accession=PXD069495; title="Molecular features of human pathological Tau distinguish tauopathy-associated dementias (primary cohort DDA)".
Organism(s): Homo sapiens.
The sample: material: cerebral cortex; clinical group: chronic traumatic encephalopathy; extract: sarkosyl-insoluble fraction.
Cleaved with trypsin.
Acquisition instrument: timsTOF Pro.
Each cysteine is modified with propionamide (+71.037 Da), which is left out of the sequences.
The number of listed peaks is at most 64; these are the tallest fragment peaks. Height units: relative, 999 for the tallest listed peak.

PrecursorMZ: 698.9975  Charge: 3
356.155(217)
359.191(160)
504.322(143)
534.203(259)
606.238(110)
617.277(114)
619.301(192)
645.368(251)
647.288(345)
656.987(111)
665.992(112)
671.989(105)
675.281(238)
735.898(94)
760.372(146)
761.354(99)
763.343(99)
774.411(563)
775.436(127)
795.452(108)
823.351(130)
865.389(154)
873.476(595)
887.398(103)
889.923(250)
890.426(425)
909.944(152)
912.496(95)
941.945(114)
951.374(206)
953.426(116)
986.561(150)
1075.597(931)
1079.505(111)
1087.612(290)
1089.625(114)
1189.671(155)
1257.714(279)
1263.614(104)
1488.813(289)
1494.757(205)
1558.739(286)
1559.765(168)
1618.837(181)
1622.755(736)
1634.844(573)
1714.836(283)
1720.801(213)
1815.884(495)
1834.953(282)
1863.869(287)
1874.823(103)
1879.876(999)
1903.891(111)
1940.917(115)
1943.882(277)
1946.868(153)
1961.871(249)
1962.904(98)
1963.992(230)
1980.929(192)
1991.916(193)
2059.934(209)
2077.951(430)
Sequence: NTTGVTEEALKEFSM[Oxidation]M[Oxidation]FK - very likely
Chemical formula: C90H143N21O32S2
Calculated monoisotopic mass: 2093.9649 Da
Error: +2.7 ppm
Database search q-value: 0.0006
Order not shown by the fragments: G4-V5, A9-L10, K11-F13, S14-K18
Assigned peaks: 1879.876 (y16) | 1622.755 (y13) | 1815.884 (y16-64) | 890.426 (y15(2+) iso1) | 1714.836 (y15-64) | 889.923 (y15(2+)) | 675.281 (y5) | 356.155 (b4-18) | 1980.929 (y17) | 1079.505 (y8) | 1263.614 (y10) | 887.398 (y7-64) | 761.354 (y12(2+)) | 1962.904 (y17-18)
Another precursor seems to contribute: MTDIM[Oxidation]TEGITIVEDINKR (3+, m/z 699.03): 645.368 (y5) | 774.411 (y6) | 873.476 (y7) | 986.561 (y8) | 1087.612 (y9) | 1257.714 (y11) | 1634.844 (y14)